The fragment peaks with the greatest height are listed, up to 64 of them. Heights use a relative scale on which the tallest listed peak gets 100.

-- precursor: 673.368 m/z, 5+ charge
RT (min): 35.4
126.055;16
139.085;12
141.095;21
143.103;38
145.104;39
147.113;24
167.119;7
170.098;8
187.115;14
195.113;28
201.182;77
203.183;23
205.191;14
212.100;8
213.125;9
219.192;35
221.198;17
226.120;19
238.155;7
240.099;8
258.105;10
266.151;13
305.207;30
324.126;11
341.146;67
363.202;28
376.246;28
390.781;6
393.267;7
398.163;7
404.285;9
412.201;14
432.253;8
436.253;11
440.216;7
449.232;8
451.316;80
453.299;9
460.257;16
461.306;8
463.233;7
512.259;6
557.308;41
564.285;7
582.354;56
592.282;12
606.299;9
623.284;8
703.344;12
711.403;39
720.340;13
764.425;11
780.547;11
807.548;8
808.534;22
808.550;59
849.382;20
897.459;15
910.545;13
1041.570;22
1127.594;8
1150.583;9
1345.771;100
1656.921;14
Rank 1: (+304.21)-AK(+304.21)PPPGGGEQEPPPPPAPQDVEMK(+304.21), probability 90%
Molecular formula: C129[13C]21H240N37[15N]3O44S; Matched intensity: 35%; Bonds covered: 9 of 23; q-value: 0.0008; Species: Homo sapiens; Precursor neutral mass: 3361.804 Da; Order taken from the database: P4-Q10, P12-A17, P18-V21
Peak labels:
126.055;16 [?]
139.085;12 [?]
141.095;21 [?]
143.103;38 [?]
145.104;39 [?]
147.113;24 [?]
167.119;7 [?]
170.098;8 [?]
187.115;14 [?]
195.113;28 [?]
201.182;77 [?]
203.183;23 [?]
205.191;14 [?]
212.100;8 [internal PGG]
213.125;9 [?]
219.192;35 [?]
221.198;17 [?]
226.120;19 [?]
238.155;7 [?]
240.099;8 [?]
258.105;10 [?]
266.151;13 [?]
305.207;30 [?]
324.126;11 [?]
341.146;67 [internal PQD]
363.202;28 [internal PPPA]
376.246;28 [b1]
390.781;6 [?]
393.267;7 [?]
398.163;7 [internal PGGGE]
404.285;9 [?]
412.201;14 [?]
432.253;8 [?]
436.253;11 [?]
440.216;7 [?]
449.232;8 [?]
451.316;80 [y1]
453.299;9 [b3²⁺]
460.257;16 [?]
461.306;8 [?]
463.233;7 [?]
512.259;6 [?]
557.308;41 [internal PPPPPA]
564.285;7 [?]
582.354;56 [y2]
592.282;12 [?]
606.299;9 [?]
623.284;8 [?]
703.344;12 [?]
711.403;39 [y3]
720.340;13 [?]
764.425;11 [b10²⁺]
780.547;11 [a2]
807.548;8 [?]
808.534;22 [?]
808.550;59 [b2]
849.382;20 [?]
897.459;15 [?]
910.545;13 [?]
1041.570;22 [?]
1127.594;8 [?]
1150.583;9 [y7]
1345.771;100 [?]
1656.921;14 [b11]

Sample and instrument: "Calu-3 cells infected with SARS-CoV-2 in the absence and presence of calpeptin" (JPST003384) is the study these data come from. Taxonomy: Homo sapiens. Experimental condition: strain: Calu-3; material: cells. The peptides result from digestion with trypsin. MS instrument: TripleTOF 5600.